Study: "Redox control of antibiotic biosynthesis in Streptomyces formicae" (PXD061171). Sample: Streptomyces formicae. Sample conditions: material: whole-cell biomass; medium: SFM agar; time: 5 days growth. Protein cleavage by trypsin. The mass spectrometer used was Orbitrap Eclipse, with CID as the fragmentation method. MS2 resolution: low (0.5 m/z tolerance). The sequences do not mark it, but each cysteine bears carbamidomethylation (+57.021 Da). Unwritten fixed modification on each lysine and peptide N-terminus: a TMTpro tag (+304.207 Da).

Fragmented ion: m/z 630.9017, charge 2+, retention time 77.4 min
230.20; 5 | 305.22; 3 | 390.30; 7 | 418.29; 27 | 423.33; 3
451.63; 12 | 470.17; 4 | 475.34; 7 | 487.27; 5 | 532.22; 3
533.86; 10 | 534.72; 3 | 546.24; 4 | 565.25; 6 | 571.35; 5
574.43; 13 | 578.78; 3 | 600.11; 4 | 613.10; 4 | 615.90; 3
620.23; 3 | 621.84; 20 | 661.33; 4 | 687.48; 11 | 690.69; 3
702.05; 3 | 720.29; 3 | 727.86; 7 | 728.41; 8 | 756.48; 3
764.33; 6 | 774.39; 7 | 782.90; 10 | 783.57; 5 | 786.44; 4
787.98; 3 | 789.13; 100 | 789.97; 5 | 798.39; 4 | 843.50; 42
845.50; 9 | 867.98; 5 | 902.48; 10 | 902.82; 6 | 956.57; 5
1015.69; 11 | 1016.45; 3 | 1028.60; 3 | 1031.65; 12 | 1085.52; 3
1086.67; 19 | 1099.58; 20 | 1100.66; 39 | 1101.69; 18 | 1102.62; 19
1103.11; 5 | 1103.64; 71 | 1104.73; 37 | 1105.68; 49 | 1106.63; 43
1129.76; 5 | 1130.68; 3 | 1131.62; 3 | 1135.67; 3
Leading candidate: LGVSIAGLAR
Certainty: 99%
Chemical formula: C50[13C]7H102N14[15N]2O15
Calculated mass: 1259.7886 Da
Precursor error: +0.2 ppm
Intensity explained: 26%
Bond coverage: 9 of 9
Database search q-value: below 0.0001
Protein: Uncharacterized protein (KY5_1369c, A0A291Q4F8)
Peak annotations: 390.30: a1 | 418.29: b1 | 470.17: y5-NH3 | 475.34: b2 | 487.27: y5 | 574.43: b3 | 621.84: precursor-H2O^2+ | 661.33: b4 | 687.48: y7 | 756.48: b5-H2O | 774.39: b5 | 786.44: y8 | 843.50: y9 | 845.50: b6 | 902.48: b7 | 1015.69: b8 | 1086.67: b9